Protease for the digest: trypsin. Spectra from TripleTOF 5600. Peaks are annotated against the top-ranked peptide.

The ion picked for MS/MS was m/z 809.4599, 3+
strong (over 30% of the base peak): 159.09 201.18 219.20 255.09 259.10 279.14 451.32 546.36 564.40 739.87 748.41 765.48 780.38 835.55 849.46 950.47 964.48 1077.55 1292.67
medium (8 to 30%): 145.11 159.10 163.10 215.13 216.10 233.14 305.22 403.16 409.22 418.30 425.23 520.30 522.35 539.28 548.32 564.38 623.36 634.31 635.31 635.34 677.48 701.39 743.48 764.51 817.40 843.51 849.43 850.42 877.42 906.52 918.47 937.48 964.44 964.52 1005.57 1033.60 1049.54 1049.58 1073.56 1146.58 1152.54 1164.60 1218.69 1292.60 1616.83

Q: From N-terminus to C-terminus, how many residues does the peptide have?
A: It has 17 residues.

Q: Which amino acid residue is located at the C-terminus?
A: K (lysine).

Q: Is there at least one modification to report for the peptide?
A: Yes, it is modified: an iTRAQ 8-plex tag on the N-terminus and an iTRAQ 8-plex tag on K17.

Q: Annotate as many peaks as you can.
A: y1 (451.32), y2 (564.40), y3 (677.48), y4 (764.51), y5 (835.55), b3 (520.30), b4 (635.34), b5 (748.41), b7 (964.48), b9 (1164.60), b10 (1292.67), b9-H2O (1146.58), imm. W (159.09)

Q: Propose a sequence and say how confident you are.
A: [iTRAQ8plex]-GASDISEISQWIASIIK[iTRAQ8plex] [high]

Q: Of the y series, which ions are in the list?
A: y1, y2, y3, y4 and y5.

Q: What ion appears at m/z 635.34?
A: The annotation at m/z 635.34 is b4, which stands for the first 4 residues (GASD), charge 1+.